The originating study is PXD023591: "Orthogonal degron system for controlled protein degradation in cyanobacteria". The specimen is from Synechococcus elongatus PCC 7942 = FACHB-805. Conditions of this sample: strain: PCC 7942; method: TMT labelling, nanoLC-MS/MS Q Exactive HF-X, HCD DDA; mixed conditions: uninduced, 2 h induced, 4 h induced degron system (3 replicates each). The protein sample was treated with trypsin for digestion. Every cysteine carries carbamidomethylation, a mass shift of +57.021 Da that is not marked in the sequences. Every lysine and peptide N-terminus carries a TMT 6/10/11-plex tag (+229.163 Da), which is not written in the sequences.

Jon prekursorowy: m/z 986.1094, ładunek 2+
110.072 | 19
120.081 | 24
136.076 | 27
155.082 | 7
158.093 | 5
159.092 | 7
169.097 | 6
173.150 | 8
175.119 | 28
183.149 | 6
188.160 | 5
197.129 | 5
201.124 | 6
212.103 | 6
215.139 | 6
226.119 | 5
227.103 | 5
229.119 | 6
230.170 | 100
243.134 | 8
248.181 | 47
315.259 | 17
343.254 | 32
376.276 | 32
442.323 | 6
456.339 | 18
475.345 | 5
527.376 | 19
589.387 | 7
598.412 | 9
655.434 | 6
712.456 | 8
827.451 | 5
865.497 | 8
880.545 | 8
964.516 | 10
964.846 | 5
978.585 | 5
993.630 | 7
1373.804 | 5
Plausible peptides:
- LLAAGGPALLFENVK | very high
PTMs: only the fixed ones | Calculated mass: 1970.1970 Da | Share of listed intensity explained: 58% | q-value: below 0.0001 | Protein match: 3-octaprenyl-4hydroxybenzoate decarboxylase (Synpcc7942_2588, Q31K01) | Location: 38-52 | Measured neutral mass: 1970.204 Da
Fragment assignments: 376.28 y1, 475.35 y2, 589.39 y3, 865.50 y5, 978.59 y6, 1373.80 y11, 343.25 b1, 456.34 b2, 527.38 b3, 598.41 b4, 655.43 b5, 712.46 b6, 880.55 b8, 993.63 b9, 315.26 a1, 212.10 int GGP, 226.12 int GPA, 120.08 F immonium, 230.17 tag ion